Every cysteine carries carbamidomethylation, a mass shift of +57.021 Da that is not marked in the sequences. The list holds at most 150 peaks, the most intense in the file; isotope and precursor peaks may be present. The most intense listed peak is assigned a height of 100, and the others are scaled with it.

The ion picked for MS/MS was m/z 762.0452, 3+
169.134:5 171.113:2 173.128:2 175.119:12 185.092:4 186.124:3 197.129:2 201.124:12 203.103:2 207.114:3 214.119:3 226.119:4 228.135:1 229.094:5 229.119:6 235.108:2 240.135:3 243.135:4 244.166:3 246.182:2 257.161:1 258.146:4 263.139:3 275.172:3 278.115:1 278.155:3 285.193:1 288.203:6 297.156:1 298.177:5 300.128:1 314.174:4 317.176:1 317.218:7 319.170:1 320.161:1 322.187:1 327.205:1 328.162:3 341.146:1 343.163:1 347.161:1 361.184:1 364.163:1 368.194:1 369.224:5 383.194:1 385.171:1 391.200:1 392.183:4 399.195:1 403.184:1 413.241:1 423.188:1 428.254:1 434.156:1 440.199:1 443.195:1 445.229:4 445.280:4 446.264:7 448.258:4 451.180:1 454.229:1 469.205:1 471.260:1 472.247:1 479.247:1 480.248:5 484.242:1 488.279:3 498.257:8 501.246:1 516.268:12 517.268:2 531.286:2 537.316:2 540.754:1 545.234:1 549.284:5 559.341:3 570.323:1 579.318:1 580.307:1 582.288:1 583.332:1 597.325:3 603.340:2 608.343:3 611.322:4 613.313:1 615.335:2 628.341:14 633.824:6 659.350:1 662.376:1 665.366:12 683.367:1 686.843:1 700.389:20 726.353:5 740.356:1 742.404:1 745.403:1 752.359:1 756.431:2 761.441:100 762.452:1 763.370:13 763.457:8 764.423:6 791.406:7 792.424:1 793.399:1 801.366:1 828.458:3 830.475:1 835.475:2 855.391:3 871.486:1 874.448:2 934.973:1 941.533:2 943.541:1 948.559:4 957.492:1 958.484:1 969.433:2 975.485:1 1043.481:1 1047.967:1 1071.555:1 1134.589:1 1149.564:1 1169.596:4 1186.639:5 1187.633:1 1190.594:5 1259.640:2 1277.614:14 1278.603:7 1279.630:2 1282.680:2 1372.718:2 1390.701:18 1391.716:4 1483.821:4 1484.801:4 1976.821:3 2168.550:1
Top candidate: AGPAACLCPSLSSALQPPHPPR
Confidence in the match: very likely, 90%
PTMs: only the fixed ones
Elemental formula: C98H158N30O29S2
Calculated monoisotopic mass: 2283.1252 Da
Precursor error: -5.0 ppm
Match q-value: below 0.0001
Neutral mass: 2283.114 Da
Stretches of unproven order: A1-P3, C6-C8, P9-L11, S12-A14, P18-H19
Fragment matches: 175.119 [y1]; 369.224 [y3]; 603.340 [y5]; 700.389 [y6]; 828.458 [y7]; 941.533 [y8]; 1186.639 [y11]; 1483.821 [y14]; 742.404 [y14²⁺]; 226.119 [b3]; 297.156 [b4]; 368.194 [b5]; 683.367 [y6-NH3]; 1169.596 [y11-NH3]; 1282.680 [y12-NH3]; 1187.633 [y11 isotope]
Likely also present: KGVYYDENCNSDNLNHAVLAVGYGIQK (4+, m/z 761.12): 186.124 [b2]; 275.172 [y2]; 285.193 [b3]; 445.280 [y4]; 448.258 [b4]; 608.343 [y5]; 611.322 [b5]; 665.366 [y6]; 855.391 [b7]; 948.559 [y9]; 969.433 [b8]

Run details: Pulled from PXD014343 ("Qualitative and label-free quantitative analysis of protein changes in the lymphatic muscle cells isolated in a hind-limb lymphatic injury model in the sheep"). The sample was taken from Ovis aries. Primary lymphatic muscle cells (passages 5-7) lysed in 8 M urea/2% SDS/ammonium bicarbonate, sonicated, reduced, alkylated, trypsin digested; label-free LC-MS/MS on Q Exactive Plus (spectral counting and MS1 area). The sample: material: primary lymphatic muscle cells (cultured); medium: DMEM high glucose with 10% fetal bovine serum; pooling: cells pooled from three sheep by leg of origin. Digest: trypsin.